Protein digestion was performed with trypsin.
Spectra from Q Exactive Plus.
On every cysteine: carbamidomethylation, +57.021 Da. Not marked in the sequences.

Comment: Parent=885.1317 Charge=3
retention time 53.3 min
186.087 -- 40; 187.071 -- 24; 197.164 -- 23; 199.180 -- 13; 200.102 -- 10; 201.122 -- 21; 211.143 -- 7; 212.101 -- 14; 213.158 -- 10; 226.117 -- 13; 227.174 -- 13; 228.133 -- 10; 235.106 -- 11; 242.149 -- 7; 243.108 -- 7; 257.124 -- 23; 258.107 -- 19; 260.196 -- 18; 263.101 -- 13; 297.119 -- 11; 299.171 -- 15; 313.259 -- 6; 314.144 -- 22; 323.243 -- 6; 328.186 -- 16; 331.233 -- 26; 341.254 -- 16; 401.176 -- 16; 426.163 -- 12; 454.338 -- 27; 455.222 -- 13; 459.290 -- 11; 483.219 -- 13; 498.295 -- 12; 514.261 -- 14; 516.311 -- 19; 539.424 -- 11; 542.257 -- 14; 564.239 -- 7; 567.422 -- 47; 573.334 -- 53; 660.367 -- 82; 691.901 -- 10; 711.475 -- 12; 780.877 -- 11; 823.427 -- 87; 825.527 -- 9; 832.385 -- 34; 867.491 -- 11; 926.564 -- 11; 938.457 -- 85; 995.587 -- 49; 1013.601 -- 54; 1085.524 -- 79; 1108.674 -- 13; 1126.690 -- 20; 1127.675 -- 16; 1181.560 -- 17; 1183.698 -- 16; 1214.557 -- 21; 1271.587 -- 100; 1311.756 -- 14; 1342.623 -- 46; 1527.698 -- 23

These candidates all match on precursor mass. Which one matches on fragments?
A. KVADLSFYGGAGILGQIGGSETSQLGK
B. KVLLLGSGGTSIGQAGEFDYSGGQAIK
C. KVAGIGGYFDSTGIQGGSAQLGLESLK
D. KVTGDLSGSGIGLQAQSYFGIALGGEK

B
For the b and y ions, the match counts are 0 for A, 24 for B, 2 for C and 0 for D.

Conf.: 99%
Ion assignments:
- 186.087: internal-GQ
- 187.071: internal-GE
- 199.180: internal-LL-CO
- 200.102: internal-QA
- 201.122: internal-SI
- 211.143: b2-NH3+
- 213.158: internal-VL
- 227.174: internal-LL
- 235.106: internal-FD-CO
- 243.108: internal-GGQ
- 257.124: internal-GQA
- 258.107: internal-AGE
- 260.196: y2+
- 263.101: internal-FD
- 299.171: internal-IGQ
- 313.259: a3+
- 314.144: internal-GQAG
- 323.243: b3-H2O+
- 331.233: y3+
- 341.254: b3+
- 426.163: internal-FDY
- 454.338: b4+
- 459.290: y4+
- 498.295: b11-H2O++
- 516.311: y5+
- 539.424: a5+
- 567.422: b5+
- 573.334: y6+
- 660.367: y7+
- 691.901: b15++
- 711.475: b7+
- 823.427: y8+
- 825.527: b9+
- 926.564: b10+
- 938.457: y9+
- 995.587: b11-H2O+
- 1013.601: b11+
- 1085.524: y10+
- 1108.674: b12-H2O+
- 1126.690: b12+
- 1183.698: b13+
- 1214.557: y11+
- 1271.587: y12+
- 1311.756: b14+
- 1342.623: y13+
- 1527.698: y15+